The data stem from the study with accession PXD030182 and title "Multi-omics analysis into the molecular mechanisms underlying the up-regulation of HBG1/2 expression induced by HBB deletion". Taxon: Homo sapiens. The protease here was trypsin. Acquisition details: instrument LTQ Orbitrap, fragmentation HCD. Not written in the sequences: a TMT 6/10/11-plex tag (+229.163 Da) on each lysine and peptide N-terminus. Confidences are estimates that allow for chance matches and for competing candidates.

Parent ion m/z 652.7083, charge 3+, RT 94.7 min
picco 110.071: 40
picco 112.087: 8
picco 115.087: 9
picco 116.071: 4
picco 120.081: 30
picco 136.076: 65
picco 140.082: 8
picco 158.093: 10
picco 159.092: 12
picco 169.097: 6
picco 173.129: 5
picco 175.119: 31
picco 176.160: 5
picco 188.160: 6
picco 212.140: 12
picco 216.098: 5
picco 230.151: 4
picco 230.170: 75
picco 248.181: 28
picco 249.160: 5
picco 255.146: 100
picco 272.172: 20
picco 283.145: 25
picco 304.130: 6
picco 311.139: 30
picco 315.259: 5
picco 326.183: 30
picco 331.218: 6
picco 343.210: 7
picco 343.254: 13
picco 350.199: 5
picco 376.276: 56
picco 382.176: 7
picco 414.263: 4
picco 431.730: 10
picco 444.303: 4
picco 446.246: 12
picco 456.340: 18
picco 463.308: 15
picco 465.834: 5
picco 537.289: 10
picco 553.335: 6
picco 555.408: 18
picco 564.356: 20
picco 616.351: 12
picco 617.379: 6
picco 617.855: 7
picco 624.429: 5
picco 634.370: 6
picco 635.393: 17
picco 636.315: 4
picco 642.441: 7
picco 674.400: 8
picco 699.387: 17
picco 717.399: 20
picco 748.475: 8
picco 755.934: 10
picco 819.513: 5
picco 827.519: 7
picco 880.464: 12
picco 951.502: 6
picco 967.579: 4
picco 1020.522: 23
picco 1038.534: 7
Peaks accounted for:
230.170,cleaved tag
136.076,Imm-Y
376.276,y1+
1020.522,b8-H2O+
564.356,y3+
717.399,b5+
699.387,b5-H2O+
635.393,y4+
463.308,y2+
616.351,b4+
446.246,b2+
880.464,b6+
755.934,y13++
748.475,y5+
1038.534,b8+
331.218,b1+
617.379,y4-H2O+
951.502,b7+
819.513,y6+
Best hit: TN[+0.9840]GITYASVALATSK (0.99)
Modifications: deamidation on N2; Chemical formula: C81[13C]8H148N18[15N]2O28; Matched intensity: 39%; Bonds covered: 13 of 14; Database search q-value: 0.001; Observed mass: 1955.103 Da; Stretches of unproven order: G3-I4